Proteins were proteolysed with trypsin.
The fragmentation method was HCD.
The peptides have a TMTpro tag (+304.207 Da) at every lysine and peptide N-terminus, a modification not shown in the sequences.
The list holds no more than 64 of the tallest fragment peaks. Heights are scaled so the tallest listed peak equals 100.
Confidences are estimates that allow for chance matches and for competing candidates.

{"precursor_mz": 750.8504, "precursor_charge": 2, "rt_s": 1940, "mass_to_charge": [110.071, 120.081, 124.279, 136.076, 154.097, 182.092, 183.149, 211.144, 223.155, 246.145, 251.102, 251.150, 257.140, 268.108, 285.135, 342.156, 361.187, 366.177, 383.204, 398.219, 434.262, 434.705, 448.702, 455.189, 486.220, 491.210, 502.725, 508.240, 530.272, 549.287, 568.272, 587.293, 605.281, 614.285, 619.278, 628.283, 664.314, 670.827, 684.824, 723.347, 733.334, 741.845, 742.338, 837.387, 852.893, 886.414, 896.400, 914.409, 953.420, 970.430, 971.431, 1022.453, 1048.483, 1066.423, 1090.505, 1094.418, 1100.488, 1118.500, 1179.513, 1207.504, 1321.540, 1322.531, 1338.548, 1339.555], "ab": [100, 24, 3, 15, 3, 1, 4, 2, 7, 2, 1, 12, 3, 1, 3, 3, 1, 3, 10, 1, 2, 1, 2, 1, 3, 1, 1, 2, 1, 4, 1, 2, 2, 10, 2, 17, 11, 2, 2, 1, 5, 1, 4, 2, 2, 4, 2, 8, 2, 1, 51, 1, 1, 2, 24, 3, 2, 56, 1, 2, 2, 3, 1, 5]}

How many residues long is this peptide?
The peptide is 10 residues long.

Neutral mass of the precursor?
The neutral mass is 1499.686 Da, from (m/z − 1.00728) × 2.

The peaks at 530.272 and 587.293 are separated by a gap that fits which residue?
Gap of 57.021 observed, consistent with residue mass 57.021 for glycine (G).

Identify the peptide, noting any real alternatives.
EDDSYGFHLN
Posterior probability: 0.99

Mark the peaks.
ion	m/z
Imm-H	110.07
Imm-F	120.08
Imm-Y	136.08
int HL-CO	223.16
y2	246.15
int SY	251.10
int HL	251.15
int FH-CO	257.14
int FH	285.14
int GFH	342.16
y3-NH3	366.18
y3	383.20
int FHL	398.22
b1	434.26
y4	530.27
b2	549.29
y5	587.29
b8-H2O²⁺	619.28
b8²⁺	628.28
b3	664.31
b9²⁺	684.82
b4-H2O	733.33
precursor-H2O²⁺	741.85
precursor-NH3²⁺	742.34
y7	837.39
a5	886.41
b5-H2O	896.40
b5	914.41
b6-H2O	953.42
b6	971.43
a7	1090.51
b7-H2O	1100.49
b7	1118.50

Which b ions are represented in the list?
b1, b2, b3, b5, b6, b7, b8 and b9.

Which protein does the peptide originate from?
Na(+)/H(+) exchange regulatory cofactor NHE-RF3 (Pdzk1, Q9JIL4), residues 384 to 393.

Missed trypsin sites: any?
No, none.

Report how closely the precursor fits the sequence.
Computed m/z 750.8499, giving +0.6 ppm error.